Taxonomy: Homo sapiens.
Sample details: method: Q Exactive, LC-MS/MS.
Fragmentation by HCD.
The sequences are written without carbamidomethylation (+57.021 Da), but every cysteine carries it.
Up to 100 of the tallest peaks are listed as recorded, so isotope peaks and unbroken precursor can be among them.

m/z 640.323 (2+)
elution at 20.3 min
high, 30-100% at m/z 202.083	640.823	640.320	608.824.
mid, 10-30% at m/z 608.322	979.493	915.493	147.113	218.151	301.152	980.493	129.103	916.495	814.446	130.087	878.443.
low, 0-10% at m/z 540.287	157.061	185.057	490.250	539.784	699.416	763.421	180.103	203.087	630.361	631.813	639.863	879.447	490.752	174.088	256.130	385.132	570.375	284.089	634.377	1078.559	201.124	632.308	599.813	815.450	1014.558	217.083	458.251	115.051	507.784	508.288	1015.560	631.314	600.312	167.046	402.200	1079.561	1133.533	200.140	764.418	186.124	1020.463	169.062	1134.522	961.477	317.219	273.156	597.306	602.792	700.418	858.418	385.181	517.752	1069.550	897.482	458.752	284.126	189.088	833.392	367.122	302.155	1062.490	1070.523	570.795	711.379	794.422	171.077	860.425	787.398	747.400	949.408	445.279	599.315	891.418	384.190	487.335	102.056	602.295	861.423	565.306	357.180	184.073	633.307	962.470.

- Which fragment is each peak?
  102.06 Imm-E
129.10 y1-H2O
130.09 y1-NH3
147.11 y1
174.09 a2
184.07 b2-H2O
185.06 b2-NH3
189.09 internal TD-CO
200.14 y2-H2O
201.12 y2-NH3
202.08 b2
203.09 b2 isotope
217.08 internal TD
218.15 y2
273.16 a3
284.13 b3-NH3
301.15 b3
302.16 b3 isotope
384.19 b4-H2O
402.20 b4
458.25 y8-CH4SO++
458.75 y8-CH4SO++ isotope
487.34 y4
490.25 y8++
490.75 y8++ isotope
507.78 y9-CH4SO++
508.29 y9-CH4SO++ isotope
539.78 y9++
540.29 y9++ isotope
570.38 y5-CH4SO
608.32 precursor-CH4SO++
608.82 precursor-CH4SO++ isotope
631.31 precursor-H2O++
631.81 precursor-NH3++
634.38 y5
640.32 precursor++
640.82 precursor++ isotope
699.42 y6-CH4SO
700.42 y6-CH4SO isotope
763.42 y6
764.42 y6 isotope
814.45 y7-CH4SO
815.45 y7-CH4SO isotope
860.43 y7-H2O
861.42 y7-H2O isotope
878.44 y7
879.45 y7 isotope
915.49 y8-CH4SO
916.50 y8-CH4SO isotope
949.41 b8
961.48 y8-H2O
979.49 y8
980.49 y8 isotope
1014.56 y9-CH4SO
1015.56 y9-CH4SO isotope
1062.49 b9
1078.56 y9
1079.56 y9 isotope
1133.53 b10

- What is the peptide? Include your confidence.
  SNVTDEM[+15.9949]RIAK
Confidence: very high, 99%

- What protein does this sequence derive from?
  Aldehyde dehydrogenase 1A1 (ALDH1A1, P00352), residues 388 to 398.

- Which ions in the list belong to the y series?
  y1, y2, y4, y5, y6, y7, y8 and y9.

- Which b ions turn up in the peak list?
  b2, b3, b4, b8, b9 and b10.